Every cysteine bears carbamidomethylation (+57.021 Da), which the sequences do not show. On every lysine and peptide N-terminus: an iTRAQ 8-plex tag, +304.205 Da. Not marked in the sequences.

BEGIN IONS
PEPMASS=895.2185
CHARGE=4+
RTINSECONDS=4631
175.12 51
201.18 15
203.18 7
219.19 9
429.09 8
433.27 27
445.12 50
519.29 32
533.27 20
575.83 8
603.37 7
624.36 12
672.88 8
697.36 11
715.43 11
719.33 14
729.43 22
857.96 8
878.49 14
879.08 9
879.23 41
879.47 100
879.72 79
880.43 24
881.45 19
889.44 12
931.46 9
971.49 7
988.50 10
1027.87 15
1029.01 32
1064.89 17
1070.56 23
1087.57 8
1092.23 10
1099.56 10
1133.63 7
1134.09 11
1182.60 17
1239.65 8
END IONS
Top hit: QGLYDRLPPLPVTP[+15.9949]GMEGAGVVVAVGEGVSDR, carrying a sodium ion in place of a proton (+21.982 Da) at an undetermined site
Posterior probability: 25%
Other possibilities: QGLYDRLPPLPVTPGM[+15.9949]EGAGVVVAVGEGVSDR, carrying a sodium ion in place of a proton (+21.982 Da) at an undetermined site, probability 10%
Observed mass: 3576.845 Da
Explained peaks for the first candidate: 175.12 y1, 533.27 y5, 719.33 y7, 889.44 y9, 988.50 y10, 1087.57 y11, 433.27 b1, 603.37 b3, 519.29 b6^2, 575.83 b7^2, 624.36 b8^2, 672.88 b9^2, 729.43 b10^2, 1070.56 y11-NH3, 1133.63 b7-NH3

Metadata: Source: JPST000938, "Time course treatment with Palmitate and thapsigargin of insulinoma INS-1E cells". The sample was taken from Rattus rattus. Recorded for this sample: material: INS-1E insulinoma cells; strain: INS-1E. Proteins were proteolysed with trypsin. MS/MS on LTQ Orbitrap Velos, fragmentation by HCD.